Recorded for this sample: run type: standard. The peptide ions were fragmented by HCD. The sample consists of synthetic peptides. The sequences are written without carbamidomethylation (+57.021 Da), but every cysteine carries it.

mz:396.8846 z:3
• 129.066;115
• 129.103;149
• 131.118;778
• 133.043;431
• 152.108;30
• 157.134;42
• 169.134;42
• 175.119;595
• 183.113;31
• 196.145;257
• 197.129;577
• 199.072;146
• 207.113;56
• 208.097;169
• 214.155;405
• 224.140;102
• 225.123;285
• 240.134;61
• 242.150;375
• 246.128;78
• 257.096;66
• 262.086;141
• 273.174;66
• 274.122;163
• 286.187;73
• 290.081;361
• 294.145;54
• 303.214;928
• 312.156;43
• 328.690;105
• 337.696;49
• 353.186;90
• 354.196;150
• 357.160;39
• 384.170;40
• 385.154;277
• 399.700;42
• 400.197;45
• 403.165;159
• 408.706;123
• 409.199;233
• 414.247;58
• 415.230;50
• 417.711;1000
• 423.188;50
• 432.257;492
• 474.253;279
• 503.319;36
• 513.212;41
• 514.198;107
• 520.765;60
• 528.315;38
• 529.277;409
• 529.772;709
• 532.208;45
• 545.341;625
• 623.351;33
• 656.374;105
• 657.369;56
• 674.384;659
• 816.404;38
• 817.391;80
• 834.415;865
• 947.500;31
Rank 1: LQICELEKR (0.99)
Mods: only the fixed ones
Formula: C50H89N15O16S
Calculated monoisotopic mass: 1187.6332 Da
Precursor mass error: -1.1 ppm
Backbone bonds with an ion: 7 of 8
Stretches of unproven order: L1-Q2
Assignments: immonium C(cam) (133.043), y1 (175.119), a2 (214.155), b2-H2O (224.140), b2-NH3 (225.123), b2 (242.150), internal IC-CO (246.128), internal CE-CO (262.086), y4(2+) (273.174), internal IC (274.122), y2-NH3 (286.187), internal CE (290.081), y2 (303.214), y5-H2O(2+) (328.690), y5(2+) (337.696), internal ICE-H2O (385.154), internal ICE (403.165), y6-H2O(2+) (408.706), y6-NH3(2+) (409.199), y3-H2O (414.247), y3-NH3 (415.230), y6(2+) (417.711), y3 (432.257), y7(2+) (474.253), y4-NH3 (528.315), y8-H2O(2+) (529.277), y8-NH3(2+) (529.772), internal CELE (532.208), y4 (545.341), y5-H2O (656.374), y5 (674.384), y6-H2O (816.404), y6-NH3 (817.391), y6 (834.415), y7 (947.500)